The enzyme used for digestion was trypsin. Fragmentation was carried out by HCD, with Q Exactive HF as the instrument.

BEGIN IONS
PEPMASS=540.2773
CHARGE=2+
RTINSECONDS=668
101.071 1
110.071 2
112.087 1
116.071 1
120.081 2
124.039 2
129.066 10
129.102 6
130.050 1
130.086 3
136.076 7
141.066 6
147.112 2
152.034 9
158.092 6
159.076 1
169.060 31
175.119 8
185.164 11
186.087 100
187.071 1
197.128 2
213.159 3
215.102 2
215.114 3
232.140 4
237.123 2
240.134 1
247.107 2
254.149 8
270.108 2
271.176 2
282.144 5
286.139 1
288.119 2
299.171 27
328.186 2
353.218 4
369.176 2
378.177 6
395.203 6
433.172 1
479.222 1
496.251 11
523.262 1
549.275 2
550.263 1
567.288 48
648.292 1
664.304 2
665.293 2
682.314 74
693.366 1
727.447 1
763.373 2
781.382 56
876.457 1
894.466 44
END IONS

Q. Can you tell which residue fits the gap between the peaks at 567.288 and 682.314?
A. gap=115.026; residue=aspartate (D); residue mass=115.027

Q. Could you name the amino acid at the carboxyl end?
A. Arginine, written R.

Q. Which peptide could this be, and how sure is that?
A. GQLVDATYGR (99%)

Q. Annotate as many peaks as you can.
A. 101.07 immonium Q; 112.09 immonium R-17; 136.08 immonium Y; 158.09 a2; 159.08 internal DA-28; 169.06 b2-17; 175.12 y1; 185.16 internal LV-28; 186.09 b2; 187.07 internal DA; 213.16 internal LV; 215.10 internal VD; 215.11 y2-17; 232.14 y2; 270.11 internal DAT-18; 271.18 a3; 282.14 b3-17; 286.14 internal VDA; 288.12 internal DAT; 299.17 b3; 328.19 internal LVD; 378.18 y3-17; 395.20 y3; 479.22 y4-17; 496.25 y4; 549.28 y5-18; 550.26 y5-17; 567.29 y5; 664.30 y6-18; 665.29 y6-17; 682.31 y6; 763.37 y7-18; 781.38 y7; 876.46 y8-18; 894.47 y8

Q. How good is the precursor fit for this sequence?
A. Computed m/z 540.2776, giving -0.6 ppm error.

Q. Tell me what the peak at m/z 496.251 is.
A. m/z 496.251 = y4; the last 4 residues (TYGR), charge 1+.